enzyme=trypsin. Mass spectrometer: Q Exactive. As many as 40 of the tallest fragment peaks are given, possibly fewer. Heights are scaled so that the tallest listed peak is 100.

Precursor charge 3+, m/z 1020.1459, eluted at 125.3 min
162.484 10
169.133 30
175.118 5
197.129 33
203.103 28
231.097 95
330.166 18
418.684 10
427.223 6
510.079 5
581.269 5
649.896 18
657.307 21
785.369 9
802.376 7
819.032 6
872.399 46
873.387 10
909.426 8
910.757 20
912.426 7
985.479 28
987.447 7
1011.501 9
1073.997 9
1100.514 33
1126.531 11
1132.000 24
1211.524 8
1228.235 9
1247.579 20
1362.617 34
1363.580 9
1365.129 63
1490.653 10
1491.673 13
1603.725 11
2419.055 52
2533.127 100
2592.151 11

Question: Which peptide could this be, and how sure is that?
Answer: TEVPVISADAEEVDLQDFDISQGSSGGHR (secure)

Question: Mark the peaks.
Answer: 169.133 internal VP-CO, 175.118 y1, 197.129 internal VP, 203.103 a2, 231.097 b2, 330.166 b3, 427.223 b4, 657.307 y7, 785.369 y8, 802.376 y15++, 872.399 y9, 909.426 y17++, 985.479 y10, 1073.997 y20++, 1100.514 y11, 1247.579 y12, 1362.617 y13, 1365.129 y26++, 1490.653 y14, 1603.725 y15, 2533.127 y24

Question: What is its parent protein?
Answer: DnaJ homolog subfamily A member 2 (dnaja2b, A0A6P6RBV9, Carassius auratus), residues 361 to 389.

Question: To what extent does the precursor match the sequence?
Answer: Referenced to the computed m/z of 1020.1460, the error is -0.1 ppm.